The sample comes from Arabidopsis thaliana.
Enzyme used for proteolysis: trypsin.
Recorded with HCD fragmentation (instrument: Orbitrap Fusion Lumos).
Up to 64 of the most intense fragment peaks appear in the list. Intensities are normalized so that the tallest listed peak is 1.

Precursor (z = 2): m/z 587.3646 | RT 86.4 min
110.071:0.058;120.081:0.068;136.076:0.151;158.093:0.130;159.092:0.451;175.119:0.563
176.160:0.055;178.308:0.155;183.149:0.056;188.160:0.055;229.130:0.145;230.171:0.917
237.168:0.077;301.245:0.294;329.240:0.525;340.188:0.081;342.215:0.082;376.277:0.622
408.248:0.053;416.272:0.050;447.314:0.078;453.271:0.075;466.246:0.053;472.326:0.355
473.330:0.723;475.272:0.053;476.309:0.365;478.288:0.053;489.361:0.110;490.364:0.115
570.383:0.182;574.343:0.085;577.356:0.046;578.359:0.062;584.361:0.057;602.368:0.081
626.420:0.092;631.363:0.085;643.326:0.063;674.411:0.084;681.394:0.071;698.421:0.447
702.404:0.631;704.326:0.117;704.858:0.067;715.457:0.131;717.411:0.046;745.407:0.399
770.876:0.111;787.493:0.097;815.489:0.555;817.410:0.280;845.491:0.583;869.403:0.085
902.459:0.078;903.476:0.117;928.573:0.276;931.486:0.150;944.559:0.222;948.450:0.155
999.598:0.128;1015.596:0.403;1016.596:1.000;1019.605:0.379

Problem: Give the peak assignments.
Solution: 120.08 -> F immonium, 158.09 -> y1-NH3, 175.12 -> y1, 229.13 -> y2-NH3, 230.17 -> whole tag, 301.25 -> a1, 329.24 -> b1, 340.19 -> internal-PEL, 342.22 -> y3-NH3, 453.27 -> internal-PELL, 472.33 -> y4, 476.31 -> b2, 578.36 -> prec-H2O(2+), 674.41 -> a4, 681.39 -> y6-NH3, 698.42 -> y6, 702.40 -> b4, 787.49 -> a5, 815.49 -> b5, 845.49 -> y7, 928.57 -> b6

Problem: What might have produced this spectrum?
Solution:
1. (+229.16)-VFPELLAR [99%]

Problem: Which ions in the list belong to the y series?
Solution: y1, y4, y6 and y7.

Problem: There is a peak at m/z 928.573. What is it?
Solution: What appears at m/z 928.573 is b6, namely the first 6 residues (VFPELL), charge 1+.

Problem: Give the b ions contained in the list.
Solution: b1, b2, b4, b5 and b6.

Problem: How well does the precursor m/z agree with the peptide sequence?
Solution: The error is +2.2 ppm, given a calculated m/z of 587.3633.